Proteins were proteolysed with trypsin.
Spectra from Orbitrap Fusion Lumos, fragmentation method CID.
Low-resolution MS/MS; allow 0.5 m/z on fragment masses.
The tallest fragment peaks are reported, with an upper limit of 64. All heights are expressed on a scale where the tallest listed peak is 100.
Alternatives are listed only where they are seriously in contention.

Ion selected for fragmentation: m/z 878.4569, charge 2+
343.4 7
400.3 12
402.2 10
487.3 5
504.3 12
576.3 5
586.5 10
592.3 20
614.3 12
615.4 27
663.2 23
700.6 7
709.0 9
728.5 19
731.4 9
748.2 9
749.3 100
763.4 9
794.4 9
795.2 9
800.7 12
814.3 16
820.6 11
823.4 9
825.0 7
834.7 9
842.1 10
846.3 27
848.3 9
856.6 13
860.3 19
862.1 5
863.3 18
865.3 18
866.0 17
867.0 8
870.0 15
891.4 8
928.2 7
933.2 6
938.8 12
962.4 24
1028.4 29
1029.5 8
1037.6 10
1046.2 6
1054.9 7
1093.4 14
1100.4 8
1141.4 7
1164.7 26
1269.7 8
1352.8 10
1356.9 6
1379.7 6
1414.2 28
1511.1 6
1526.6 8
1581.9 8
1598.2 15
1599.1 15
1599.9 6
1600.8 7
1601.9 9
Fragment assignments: {"y5": 592.3, "y6": 663.2, "y7": 794.4, "y8": 865.3, "y9": 1028.4, "y10": 1141.4, "y11": 1269.7, "b1": 343.4, "b2": 400.3, "b3": 487.3, "b4": 615.4, "b5": 728.5, "b6": 891.4, "b7": 962.4, "b9": 1164.7, "b11": 1352.8, "b13": 1581.9, "y8-NH3": 848.3, "a5": 700.6, "y9 M+1": 1029.5}
Possible sequences:
* (+229.16)-LGSQIYAMAGMQTR - 99%
Mods: a TMT 6/10/11-plex tag on the N-terminus | Chemical formula: C72[13C]4H127N20[15N]O22S2 | Calculated mass: 1754.9011 Da | Matched intensity: 33% | Bonds covered: 11 of 13 | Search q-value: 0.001 | Order taken from the database: G10-M11, Q12-T13